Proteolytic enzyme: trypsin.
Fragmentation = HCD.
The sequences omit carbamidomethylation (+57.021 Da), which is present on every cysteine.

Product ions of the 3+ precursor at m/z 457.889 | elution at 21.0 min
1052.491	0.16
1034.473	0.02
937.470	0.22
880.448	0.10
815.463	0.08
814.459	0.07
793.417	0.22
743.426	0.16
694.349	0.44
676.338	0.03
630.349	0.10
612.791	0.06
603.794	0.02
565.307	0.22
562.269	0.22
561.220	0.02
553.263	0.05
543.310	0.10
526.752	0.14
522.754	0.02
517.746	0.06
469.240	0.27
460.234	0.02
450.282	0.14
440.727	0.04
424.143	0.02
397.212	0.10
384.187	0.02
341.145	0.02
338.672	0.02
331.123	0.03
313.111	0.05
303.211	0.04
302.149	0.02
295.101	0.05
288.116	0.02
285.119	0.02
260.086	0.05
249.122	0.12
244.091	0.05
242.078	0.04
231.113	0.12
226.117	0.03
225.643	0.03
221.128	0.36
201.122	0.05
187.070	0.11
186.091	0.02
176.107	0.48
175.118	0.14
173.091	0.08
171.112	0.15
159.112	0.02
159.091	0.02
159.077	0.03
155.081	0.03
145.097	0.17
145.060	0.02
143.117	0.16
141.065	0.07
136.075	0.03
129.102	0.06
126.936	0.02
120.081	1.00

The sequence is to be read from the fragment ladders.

Precursor neutral mass is 1370.645 Da (m/z 457.889, charge state 3+).

The y ions, taken from the C-terminus, build up from water plus a proton (19.018):
y1 175.118: +156.100 = R
y2 303.211: +128.093 = K
y3 450.282: +147.071 = F
y4 565.307: +115.025 = D
y5 694.349: +129.042 = E
y6 793.417: +99.068 = V
y7 880.448: +87.031 = S
y8 937.470: +57.022 = G
y9 1052.491: +115.021 = D
Difference between MH+ and the last y ion: 319.16 = a mass that would fit R + Y

These steps get as far as [319.16]DGSVEDFKR, leaving the gaps open.

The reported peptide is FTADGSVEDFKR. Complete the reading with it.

- FTA: calculated 319.153, observed 319.16
Total: 1370.647 Da calculated, 1370.645 Da from the precursor.

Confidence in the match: 0.99
Matched peaks: 175.118 [y1]; 303.211 [y2]; 450.282 [y3]; 225.643 [y3(2+)]; 565.307 [y4]; 694.349 [y5]; 793.417 [y6]; 397.212 [y6(2+)]; 880.448 [y7]; 440.727 [y7(2+)]; 937.470 [y8]; 469.240 [y8(2+)]; 1052.491 [y9]; 526.752 [y9(2+)]; 562.269 [y10(2+)]; 612.791 [y11(2+)]; 249.122 [b2]; 676.338 [y5-H2O]; 338.672 [y5-H2O(2+)]; 460.234 [y8-H2O(2+)]; 517.746 [y9-H2O(2+)]; 553.263 [y10-H2O(2+)]; 603.794 [y11-H2O(2+)]; 231.113 [b2-H2O]; 302.149 [b3-H2O]; 221.128 [a2]; 145.060 [int. GS]; 145.097 [int. TA-CO]; 155.081 [int. TA-H2O]; 159.077 [int. AD-CO]; 173.091 [int. TA]; 187.070 [int. AD]; 242.078 [int. DGS-H2O]; 244.091 [int. ADG]; 260.086 [int. DGS]; 288.116 [int. TAD]; 331.123 [int. ADGS]; 120.081 [F immonium]